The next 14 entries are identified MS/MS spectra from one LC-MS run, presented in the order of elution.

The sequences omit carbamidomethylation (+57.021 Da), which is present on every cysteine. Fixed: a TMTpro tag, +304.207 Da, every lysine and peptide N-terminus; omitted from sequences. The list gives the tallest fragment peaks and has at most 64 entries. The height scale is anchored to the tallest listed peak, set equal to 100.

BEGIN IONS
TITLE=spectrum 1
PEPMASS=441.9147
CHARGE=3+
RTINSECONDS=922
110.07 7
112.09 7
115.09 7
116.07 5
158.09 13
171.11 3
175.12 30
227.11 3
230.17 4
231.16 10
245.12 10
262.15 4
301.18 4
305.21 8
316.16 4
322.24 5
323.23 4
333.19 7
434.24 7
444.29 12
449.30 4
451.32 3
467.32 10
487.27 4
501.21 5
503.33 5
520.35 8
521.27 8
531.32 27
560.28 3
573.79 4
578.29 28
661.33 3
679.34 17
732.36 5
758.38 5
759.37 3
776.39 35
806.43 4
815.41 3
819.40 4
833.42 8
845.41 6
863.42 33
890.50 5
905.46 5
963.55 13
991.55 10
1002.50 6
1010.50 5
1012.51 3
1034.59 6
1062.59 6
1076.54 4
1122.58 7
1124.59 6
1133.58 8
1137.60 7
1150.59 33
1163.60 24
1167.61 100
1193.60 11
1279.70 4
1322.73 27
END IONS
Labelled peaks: 175.12 y1 | 262.15 y2 | 333.19 y3 | 434.24 y4 | 521.27 y5 | 578.29 y6 | 679.34 y7 | 776.39 y8 | 863.42 y9 | 231.16 b1(2+) | 890.50 b6 | 991.55 b7 | 1062.59 b8 | 158.09 y1-17 | 245.12 y2-17 | 316.16 y3-17 | 560.28 y6-18 | 661.33 y7-18 | 758.38 y8-18 | 759.37 y8-17 | 845.41 y9-18 | 531.32 b2-17 | 487.27 b7-18(2+) | 520.35 a2 | 963.55 a7 | 1034.59 a8 | 112.09 Imm-R-17 | 305.21 whole tag
Proposed peptide: RSPTGSTASR
Conf.: high, 99%
Theoretical neutral mass: 1322.7227 Da
Matched intensity: 47%
Bonds covered: 9 of 9

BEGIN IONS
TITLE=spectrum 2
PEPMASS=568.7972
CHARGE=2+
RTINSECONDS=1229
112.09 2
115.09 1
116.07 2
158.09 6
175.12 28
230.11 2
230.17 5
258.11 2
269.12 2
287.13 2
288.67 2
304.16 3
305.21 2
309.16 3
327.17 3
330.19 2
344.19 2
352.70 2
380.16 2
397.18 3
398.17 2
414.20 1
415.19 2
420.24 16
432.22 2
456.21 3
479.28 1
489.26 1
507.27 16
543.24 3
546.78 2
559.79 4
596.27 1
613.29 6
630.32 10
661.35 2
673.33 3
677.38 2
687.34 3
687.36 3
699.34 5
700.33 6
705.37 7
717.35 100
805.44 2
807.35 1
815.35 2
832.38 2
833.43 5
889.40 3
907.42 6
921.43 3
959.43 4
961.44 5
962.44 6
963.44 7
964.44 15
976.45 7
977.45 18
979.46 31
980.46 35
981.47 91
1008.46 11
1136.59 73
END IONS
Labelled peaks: 175.12 y1 | 304.16 y2 | 432.22 y3 | 630.32 y5 | 717.35 y6 | 420.24 b1 | 507.27 b2 | 705.37 b4 | 833.43 b5 | 158.09 y1-17 | 287.13 y2-17 | 415.19 y3-17 | 613.29 y5-17 | 699.34 y6-18 | 700.33 y6-17 | 489.26 b2-18 | 687.36 b4-18 | 479.28 a2 | 677.38 a4 | 805.44 a5 | 559.79 precursor-18(2+) | 1136.59 precursor | 309.16 int(PTQ-18) | 327.17 int(PTQ) | 414.20 int(SPTQ) | 456.21 int(PTQE) | 112.09 Imm-R-17 | 305.21 whole tag
Proposed peptide: DSPTQER
Conf.: high, 99%
Theoretical neutral mass: 1135.5794 Da
Matched intensity: 52%
Bonds covered: 5 of 6

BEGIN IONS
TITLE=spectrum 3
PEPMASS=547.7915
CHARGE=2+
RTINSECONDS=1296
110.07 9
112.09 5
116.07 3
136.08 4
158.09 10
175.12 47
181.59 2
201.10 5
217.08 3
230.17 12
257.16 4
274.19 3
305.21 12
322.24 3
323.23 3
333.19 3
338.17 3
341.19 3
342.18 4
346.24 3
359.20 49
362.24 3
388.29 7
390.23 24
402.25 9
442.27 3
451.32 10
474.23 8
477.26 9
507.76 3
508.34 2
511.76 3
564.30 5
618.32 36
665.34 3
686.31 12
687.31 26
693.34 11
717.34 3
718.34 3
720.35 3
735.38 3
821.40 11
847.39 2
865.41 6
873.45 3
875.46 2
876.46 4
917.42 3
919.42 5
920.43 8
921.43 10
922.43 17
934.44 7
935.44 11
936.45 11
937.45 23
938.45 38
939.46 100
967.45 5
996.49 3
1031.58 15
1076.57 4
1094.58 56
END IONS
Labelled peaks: 175.12 y1 | 274.19 y2 | 402.25 y3 | 618.32 y5 | 362.24 b1 | 477.26 b2 | 564.30 b3 | 693.34 b4 | 821.40 b5 | 158.09 y1-17 | 257.16 y2-17 | 665.34 a4 | 1094.58 precursor | 112.09 Imm-R-17 | 305.21 whole tag
Proposed peptide: GDSEQVR
Conf.: high, 99%
Theoretical neutral mass: 1093.5688 Da
Matched intensity: 31%
Bonds covered: 6 of 6

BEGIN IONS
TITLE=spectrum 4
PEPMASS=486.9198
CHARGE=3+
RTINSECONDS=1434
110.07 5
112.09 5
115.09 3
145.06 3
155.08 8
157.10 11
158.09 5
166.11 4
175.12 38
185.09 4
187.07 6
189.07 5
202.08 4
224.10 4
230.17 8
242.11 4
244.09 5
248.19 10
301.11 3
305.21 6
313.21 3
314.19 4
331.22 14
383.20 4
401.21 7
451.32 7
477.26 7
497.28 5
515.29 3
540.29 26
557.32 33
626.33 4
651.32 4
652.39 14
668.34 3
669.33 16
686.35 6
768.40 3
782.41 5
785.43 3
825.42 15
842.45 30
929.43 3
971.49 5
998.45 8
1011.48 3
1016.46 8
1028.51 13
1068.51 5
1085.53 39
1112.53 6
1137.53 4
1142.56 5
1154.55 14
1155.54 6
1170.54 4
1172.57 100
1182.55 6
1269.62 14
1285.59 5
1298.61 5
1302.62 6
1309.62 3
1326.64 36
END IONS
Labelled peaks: 175.12 y1 | 998.45 y8 | 1142.56 b6 | 158.09 y1-17 | 112.09 Imm-R-17 | 305.21 whole tag
Proposed peptide: RYTCEQAAR
Conf.: fairly high, 90%
Theoretical neutral mass: 1457.7370 Da
Matched intensity: 10%
Bonds covered: 3 of 8

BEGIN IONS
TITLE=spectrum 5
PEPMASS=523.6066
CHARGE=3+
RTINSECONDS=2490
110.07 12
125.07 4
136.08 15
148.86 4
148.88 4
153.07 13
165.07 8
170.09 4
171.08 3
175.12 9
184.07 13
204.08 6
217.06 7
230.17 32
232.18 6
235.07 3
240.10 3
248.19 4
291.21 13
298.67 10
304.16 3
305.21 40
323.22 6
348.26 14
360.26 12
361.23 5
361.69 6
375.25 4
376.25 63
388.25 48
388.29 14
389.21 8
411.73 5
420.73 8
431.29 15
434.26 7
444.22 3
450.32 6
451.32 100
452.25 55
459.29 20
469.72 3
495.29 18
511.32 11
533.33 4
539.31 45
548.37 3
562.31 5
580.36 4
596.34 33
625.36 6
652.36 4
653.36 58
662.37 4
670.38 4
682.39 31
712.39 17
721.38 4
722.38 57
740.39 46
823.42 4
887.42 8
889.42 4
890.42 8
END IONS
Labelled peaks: 451.32 y1 | 682.39 y3 | 376.25 b1 | 539.31 b2 | 596.34 b3 | 653.36 b4 | 740.39 b5 | 887.42 b6 | 722.38 b5-18 | 823.42 b6-64 | 348.26 a1 | 511.32 a2 | 625.36 a4 | 712.39 a5 | 217.06 int(SM[+15.9949]-18) | 235.07 int(SM[+15.9949]) | 136.08 Imm-Y | 305.21 whole tag
Proposed peptide: AYGGSM[+15.9949]CAK
Conf.: high, 99%
Theoretical neutral mass: 1567.7984 Da
Matched intensity: 56%
Bonds covered: 7 of 8

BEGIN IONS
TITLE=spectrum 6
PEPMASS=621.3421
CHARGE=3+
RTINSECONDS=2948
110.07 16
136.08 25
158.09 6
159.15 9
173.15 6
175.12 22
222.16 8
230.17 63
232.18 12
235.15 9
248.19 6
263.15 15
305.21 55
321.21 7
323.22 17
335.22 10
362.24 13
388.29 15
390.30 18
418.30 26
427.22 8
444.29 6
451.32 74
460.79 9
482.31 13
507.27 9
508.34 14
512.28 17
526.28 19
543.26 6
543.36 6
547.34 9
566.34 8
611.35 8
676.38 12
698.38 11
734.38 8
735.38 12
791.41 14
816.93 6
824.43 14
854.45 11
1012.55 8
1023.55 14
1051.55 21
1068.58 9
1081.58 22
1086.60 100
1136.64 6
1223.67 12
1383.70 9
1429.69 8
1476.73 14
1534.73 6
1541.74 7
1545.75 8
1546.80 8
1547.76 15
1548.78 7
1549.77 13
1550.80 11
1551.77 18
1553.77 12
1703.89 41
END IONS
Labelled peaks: 451.32 y1 | 611.35 y2 | 698.38 y3 | 1051.55 b6 | 526.28 b6(2+) | 1023.55 y6-18 | 512.28 y6-18(2+) | 1383.70 y9-18 | 543.36 b2-17 | 305.21 whole tag
Proposed peptide: RVCTTELSCK
Conf.: fairly high, 90%
Theoretical neutral mass: 1861.0047 Da
Matched intensity: 23%
Bonds covered: 4 of 9

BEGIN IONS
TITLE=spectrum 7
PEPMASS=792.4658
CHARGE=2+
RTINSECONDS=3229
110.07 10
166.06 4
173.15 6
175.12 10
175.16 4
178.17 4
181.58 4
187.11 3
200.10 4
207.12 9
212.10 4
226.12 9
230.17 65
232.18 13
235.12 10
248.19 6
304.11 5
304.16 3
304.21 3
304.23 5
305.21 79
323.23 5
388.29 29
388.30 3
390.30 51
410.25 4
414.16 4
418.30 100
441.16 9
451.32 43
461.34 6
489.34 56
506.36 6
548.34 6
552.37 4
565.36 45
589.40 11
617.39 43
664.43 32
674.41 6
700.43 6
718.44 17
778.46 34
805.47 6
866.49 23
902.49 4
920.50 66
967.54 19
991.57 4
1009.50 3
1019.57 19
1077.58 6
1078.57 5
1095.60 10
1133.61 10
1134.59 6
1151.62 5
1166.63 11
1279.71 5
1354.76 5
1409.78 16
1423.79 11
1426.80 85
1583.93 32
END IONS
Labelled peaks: 451.32 y1 | 565.36 y2 | 664.43 y3 | 866.49 y5 | 967.54 y6 | 1095.60 y7 | 1166.63 y8 | 418.30 b1 | 489.34 b2 | 617.39 b3 | 718.44 b4 | 805.47 b5 | 920.50 b6 | 1019.57 b7 | 1133.61 b8 | 548.34 y2-17 | 1077.58 y7-18 | 1078.57 y7-17 | 700.43 b4-18 | 902.49 b6-18 | 390.30 a1 | 461.34 a2 | 589.40 a3 | 991.57 a7 | 1583.93 precursor | 200.10 int(AQ) | 304.11 int(TSD) | 305.21 whole tag
Proposed peptide: LAQTSDVNK
Conf.: high, 99%
Theoretical neutral mass: 1582.9176 Da
Matched intensity: 64%
Bonds covered: 8 of 8

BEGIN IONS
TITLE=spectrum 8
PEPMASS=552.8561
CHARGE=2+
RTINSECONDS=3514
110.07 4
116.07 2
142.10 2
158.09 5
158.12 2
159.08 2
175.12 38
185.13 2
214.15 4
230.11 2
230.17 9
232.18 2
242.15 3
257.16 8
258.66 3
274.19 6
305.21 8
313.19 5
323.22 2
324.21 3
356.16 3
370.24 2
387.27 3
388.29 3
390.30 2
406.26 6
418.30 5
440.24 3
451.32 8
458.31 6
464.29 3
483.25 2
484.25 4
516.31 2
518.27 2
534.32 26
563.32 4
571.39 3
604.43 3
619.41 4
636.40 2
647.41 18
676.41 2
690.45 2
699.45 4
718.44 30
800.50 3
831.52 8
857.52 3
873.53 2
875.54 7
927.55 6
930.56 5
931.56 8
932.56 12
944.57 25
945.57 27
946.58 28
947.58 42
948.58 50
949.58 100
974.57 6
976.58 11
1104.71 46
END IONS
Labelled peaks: 175.12 y1 | 274.19 y2 | 387.27 y3 | 458.31 y4 | 571.39 y5 | 699.45 y6 | 406.26 b1 | 534.32 b2 | 647.41 b3 | 718.44 b4 | 831.52 b5 | 158.09 y1-17 | 257.16 y2-17 | 370.24 y3-17 | 516.31 b2-18 | 619.41 a3 | 690.45 a4 | 1104.71 precursor | 313.19 int(QIA) | 305.21 whole tag
Proposed peptide: TQIAIVR
Conf.: high, 99%
Theoretical neutral mass: 1103.6987 Da
Matched intensity: 35%
Bonds covered: 6 of 6

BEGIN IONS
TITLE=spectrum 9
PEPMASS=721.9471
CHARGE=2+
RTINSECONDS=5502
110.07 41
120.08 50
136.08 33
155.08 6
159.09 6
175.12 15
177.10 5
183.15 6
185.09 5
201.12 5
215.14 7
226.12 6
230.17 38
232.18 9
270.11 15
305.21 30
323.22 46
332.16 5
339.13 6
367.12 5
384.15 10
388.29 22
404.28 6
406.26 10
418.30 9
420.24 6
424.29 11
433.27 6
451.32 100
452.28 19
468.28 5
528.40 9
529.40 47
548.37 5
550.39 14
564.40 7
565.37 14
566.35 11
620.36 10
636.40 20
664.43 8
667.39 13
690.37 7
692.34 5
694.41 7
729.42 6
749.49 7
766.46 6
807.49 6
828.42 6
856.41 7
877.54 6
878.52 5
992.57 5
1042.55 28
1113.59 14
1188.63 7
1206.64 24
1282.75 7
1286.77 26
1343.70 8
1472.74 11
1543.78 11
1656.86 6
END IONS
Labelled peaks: 451.32 y1 | 566.35 y2 | 694.41 y3 | 807.49 y4 | 878.52 y5 | 452.28 b1 | 565.37 b2 | 636.40 b3 | 749.49 b4 | 877.54 b5 | 992.57 b6 | 424.29 a1 | 120.08 Imm-F | 305.21 whole tag
Proposed peptide: FLALQDK
Conf.: high, 99%
Theoretical neutral mass: 1441.8790 Da
Matched intensity: 32%
Bonds covered: 6 of 6

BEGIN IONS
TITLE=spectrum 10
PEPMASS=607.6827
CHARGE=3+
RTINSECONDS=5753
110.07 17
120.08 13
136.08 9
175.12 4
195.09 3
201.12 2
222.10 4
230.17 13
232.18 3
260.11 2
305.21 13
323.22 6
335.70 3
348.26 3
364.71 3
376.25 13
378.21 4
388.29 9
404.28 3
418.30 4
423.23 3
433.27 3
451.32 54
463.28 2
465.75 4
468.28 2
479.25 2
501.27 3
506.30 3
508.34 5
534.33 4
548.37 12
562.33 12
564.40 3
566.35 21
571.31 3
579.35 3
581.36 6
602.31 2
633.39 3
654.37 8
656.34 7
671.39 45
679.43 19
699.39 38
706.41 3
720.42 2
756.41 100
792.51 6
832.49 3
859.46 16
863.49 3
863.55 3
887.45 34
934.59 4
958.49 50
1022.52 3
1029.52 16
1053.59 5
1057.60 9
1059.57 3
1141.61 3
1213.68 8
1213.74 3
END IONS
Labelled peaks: 451.32 y1 | 566.35 y2 | 679.43 y3 | 792.51 y4 | 863.55 y5 | 934.59 y6 | 376.25 b1 | 562.33 b2 | 699.39 b3 | 756.41 b4 | 887.45 b5 | 958.49 b6 | 1029.52 b7 | 348.26 a1 | 534.33 a2 | 671.39 a3 | 859.46 a5 | 195.09 int(HG) | 260.11 int(GMA) | 110.07 Imm-H | 305.21 whole tag
Proposed peptide: AWHGMAALLDK
Conf.: high, 99%
Theoretical neutral mass: 1820.0264 Da
Matched intensity: 70%
Bonds covered: 10 of 10

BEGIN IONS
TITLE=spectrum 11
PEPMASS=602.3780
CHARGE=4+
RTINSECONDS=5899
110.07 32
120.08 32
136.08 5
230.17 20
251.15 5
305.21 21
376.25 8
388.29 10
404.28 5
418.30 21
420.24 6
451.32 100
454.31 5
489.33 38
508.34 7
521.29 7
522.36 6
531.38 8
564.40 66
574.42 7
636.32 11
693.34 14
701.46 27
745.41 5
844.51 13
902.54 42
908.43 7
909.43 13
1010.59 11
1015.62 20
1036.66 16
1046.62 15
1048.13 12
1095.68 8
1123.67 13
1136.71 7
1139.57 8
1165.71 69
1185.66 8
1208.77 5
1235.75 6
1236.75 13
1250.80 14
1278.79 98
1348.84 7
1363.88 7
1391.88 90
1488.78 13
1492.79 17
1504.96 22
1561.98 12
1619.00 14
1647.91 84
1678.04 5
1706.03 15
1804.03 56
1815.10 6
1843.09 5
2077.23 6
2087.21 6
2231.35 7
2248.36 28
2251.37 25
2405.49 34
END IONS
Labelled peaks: 451.32 y1 | 564.40 y2 | 701.46 y3 | 902.54 y6 | 1015.62 y7 | 454.31 b3(2+) | 1036.66 b4 | 1165.71 b5 | 1278.79 b6 | 1391.88 b7 | 1504.96 b8 | 1561.98 b9 | 1619.00 b10 | 1706.03 b11 | 1843.09 b12 | 844.51 b11-18(2+) | 1250.80 a6 | 1363.88 a7 | 1678.04 a11 | 1815.10 a12 | 251.15 int(HL) | 110.07 Imm-H | 305.21 whole tag
Proposed peptide: KGLEELLIGGSHLK
Conf.: high, 99%
Theoretical neutral mass: 2405.4828 Da
Matched intensity: 53%
Bonds covered: 11 of 13

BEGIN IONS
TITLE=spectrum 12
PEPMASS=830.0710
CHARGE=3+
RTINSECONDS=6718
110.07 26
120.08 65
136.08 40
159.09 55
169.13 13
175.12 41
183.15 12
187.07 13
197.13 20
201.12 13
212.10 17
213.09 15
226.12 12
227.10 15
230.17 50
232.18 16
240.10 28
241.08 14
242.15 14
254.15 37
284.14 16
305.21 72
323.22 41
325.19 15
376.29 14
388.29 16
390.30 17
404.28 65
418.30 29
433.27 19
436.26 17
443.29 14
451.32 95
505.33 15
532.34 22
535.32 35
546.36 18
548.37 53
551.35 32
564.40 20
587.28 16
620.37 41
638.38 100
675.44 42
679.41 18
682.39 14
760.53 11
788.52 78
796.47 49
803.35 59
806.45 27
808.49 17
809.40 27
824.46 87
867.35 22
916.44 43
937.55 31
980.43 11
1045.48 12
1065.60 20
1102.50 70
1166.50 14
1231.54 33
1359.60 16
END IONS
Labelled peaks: 175.12 y1 | 867.35 y7 | 980.43 y8 | 1166.50 y10 | 404.28 b1 | 551.35 b2 | 638.38 b3 | 824.46 b4 | 937.55 b5 | 1065.60 b6 | 587.28 y5-64 | 803.35 y7-64 | 916.44 y8-64 | 1045.48 y9-64 | 1102.50 y10-64 | 1231.54 y11-64 | 1359.60 y12-64 | 620.37 b3-18 | 806.45 b4-18 | 376.29 a1 | 796.47 a4 | 120.08 Imm-F | 159.09 Imm-W | 305.21 whole tag
Proposed peptide: VFSWLQQEGELSEEEM[+15.9949]AR
Conf.: high, 99%
Theoretical neutral mass: 2487.1912 Da
Matched intensity: 50%
Bonds covered: 10 of 17

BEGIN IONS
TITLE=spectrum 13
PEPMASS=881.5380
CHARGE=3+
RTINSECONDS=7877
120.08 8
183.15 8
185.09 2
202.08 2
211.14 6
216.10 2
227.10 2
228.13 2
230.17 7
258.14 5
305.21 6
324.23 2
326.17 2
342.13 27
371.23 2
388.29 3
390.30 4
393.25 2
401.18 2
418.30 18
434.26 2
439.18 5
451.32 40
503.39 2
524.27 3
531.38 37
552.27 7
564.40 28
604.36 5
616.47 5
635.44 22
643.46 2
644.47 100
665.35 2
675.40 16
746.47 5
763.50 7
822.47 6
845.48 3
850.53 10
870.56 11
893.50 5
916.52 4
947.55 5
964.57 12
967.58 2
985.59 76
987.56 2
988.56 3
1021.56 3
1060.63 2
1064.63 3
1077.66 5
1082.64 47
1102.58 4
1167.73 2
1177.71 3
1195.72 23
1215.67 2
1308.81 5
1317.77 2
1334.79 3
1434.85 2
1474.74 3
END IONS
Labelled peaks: 451.32 y1 | 564.40 y2 | 635.44 y3 | 763.50 y4 | 850.53 y5 | 964.57 y6 | 1077.66 y7 | 1334.79 y10 | 418.30 b1 | 531.38 b2 | 644.47 b3 | 870.56 b5 | 985.59 b6 | 1082.64 b7 | 1195.72 b8 | 1308.81 b9 | 746.47 y4-17 | 947.55 y6-17 | 1060.63 y7-17 | 1317.77 y10-17 | 967.58 b6-18 | 1064.63 b7-18 | 1177.71 b8-18 | 1434.85 b11-18 | 390.30 a1 | 503.39 a2 | 616.47 a3 | 1167.73 a8 | 183.15 int(LP-28) | 202.08 int(NS) | 211.14 int(LP) | 216.10 int(SQ) | 227.10 int(PE) | 228.13 int(LN) | 258.14 int(ISG) | 324.23 int(LLP) | 326.17 int(DPL) | 342.13 int(PED) | 371.23 int(LISG) | 401.18 int(NSQA) | 439.18 int(PEDP) | 552.27 int(PEDPL) | 665.35 int(PEDPLI) | 305.21 whole tag
Proposed peptide: LLLPEDPLISGLLNSQALK
Conf.: high, 99%
Theoretical neutral mass: 2641.5915 Da
Matched intensity: 87%
Bonds covered: 15 of 18
Probably mixed in: EVAAFAQFGSDLDAATQQLLSR/3 at m/z 881.46, with 604.36 b3 | 675.40 b4 | 822.47 b5 | 845.48 y7 | 893.50 b6 | 916.52 y8 | 987.56 y9 | 1021.56 b7 | 1102.58 y10 | 1215.67 y11 | 1474.74 y14

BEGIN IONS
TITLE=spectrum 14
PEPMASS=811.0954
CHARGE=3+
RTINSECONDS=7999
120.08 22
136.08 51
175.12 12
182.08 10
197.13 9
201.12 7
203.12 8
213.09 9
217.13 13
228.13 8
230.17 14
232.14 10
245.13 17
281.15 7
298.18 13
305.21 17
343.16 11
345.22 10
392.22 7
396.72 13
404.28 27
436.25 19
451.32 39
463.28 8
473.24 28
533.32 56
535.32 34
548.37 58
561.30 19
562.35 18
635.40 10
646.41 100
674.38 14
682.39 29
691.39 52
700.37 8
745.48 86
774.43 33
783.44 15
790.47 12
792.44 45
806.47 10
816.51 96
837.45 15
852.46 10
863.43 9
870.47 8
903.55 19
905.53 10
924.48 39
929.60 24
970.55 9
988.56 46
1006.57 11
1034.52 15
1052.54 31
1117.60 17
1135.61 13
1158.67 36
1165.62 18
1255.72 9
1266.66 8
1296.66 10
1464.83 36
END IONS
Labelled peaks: 175.12 y1 | 232.14 y2 | 345.22 y3 | 561.30 y5 | 674.38 y6 | 837.45 y7 | 924.48 y8 | 1052.54 y9 | 1165.62 y10 | 1296.66 y11 | 463.28 b2 | 562.35 b3 | 691.39 b4 | 792.44 b5 | 905.53 b6 | 1006.57 b7 | 1135.61 b8 | 1266.66 b9 | 1034.52 y9-18 | 774.43 b5-18 | 988.56 b7-18 | 1117.60 b8-18 | 136.08 Imm-Y | 305.21 whole tag
Proposed peptide: ASVETLTEMLQSYISEIGR
Conf.: high, 99%
Theoretical neutral mass: 2430.2637 Da
Matched intensity: 35%
Bonds covered: 16 of 18

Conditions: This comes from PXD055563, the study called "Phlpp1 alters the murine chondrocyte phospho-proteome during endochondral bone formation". The biological source of the sample is Mus musculus. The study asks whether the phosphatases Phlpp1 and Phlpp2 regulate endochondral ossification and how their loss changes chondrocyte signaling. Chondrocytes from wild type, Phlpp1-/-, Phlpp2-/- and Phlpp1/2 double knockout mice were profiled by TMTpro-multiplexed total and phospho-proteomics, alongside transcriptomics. The sample: material: chondrocytes; extract: total protein (unenriched); fraction: 07. Proteins were proteolysed with trypsin. These spectra were measured on Orbitrap Fusion Lumos.